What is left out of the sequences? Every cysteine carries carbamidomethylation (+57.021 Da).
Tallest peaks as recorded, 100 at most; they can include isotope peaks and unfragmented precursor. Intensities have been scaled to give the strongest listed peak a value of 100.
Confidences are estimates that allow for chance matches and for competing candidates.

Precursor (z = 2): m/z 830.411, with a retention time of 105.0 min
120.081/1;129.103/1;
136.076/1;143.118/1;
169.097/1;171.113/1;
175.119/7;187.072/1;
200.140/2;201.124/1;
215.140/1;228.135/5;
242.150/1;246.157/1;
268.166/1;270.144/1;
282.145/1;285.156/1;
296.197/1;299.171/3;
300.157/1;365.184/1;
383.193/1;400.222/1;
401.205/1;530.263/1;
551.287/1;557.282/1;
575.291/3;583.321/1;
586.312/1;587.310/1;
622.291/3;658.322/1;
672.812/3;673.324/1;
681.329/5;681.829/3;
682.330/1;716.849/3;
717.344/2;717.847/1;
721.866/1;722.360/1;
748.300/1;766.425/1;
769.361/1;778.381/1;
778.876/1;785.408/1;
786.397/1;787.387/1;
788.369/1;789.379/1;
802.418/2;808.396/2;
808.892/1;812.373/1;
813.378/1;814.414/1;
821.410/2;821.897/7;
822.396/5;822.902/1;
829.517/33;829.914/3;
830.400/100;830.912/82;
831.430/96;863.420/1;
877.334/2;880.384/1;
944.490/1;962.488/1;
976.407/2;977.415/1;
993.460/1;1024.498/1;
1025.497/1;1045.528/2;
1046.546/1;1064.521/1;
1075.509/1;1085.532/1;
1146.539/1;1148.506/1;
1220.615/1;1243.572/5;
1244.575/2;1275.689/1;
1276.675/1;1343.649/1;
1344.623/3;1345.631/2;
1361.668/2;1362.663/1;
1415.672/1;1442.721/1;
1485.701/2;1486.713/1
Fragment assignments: internal AP = 169.097, y1 = 175.119, a2 = 200.140, internal VT = 201.124, b2 = 228.135, internal APV = 268.166, b3-NH3 = 282.145, b3 = 299.171, y4-H2O = 557.282, y4 = 575.291, y11-NH3++ = 672.812, y11++ = 681.329, y11++ isotope = 681.829, y11++ 2nd isotope = 682.330, y12++ = 716.849, y12++ isotope = 717.344, y12++ 2nd isotope = 717.847, precursor-H2O++ = 821.410, precursor-NH3++ = 821.897, precursor-NH3++ isotope = 822.396, precursor-NH3++ 2nd isotope = 822.902, b10 = 1085.532, y9-NH3 = 1148.506, y11-H2O = 1343.649, y11-NH3 = 1344.623, y11-NH3 isotope = 1345.631, y12-NH3 = 1415.672, b13 = 1485.701, b13 isotope = 1486.713
Peptide call: NLAPVTTCLDERDR 90%
Formula: C67H114N22O25S
Calculated mass: 1658.8046 Da
Matched intensity: 15%
Backbone bonds with an ion: 4 of 13
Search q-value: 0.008
Measured neutral mass: 1658.807 Da
Order not fixed by the main ion series: N1-L2, P4-D10, E11-D13

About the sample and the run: Proteins were cut into peptides with trypsin. Mass spectrometer: Q Exactive. Fragmentation method: HCD.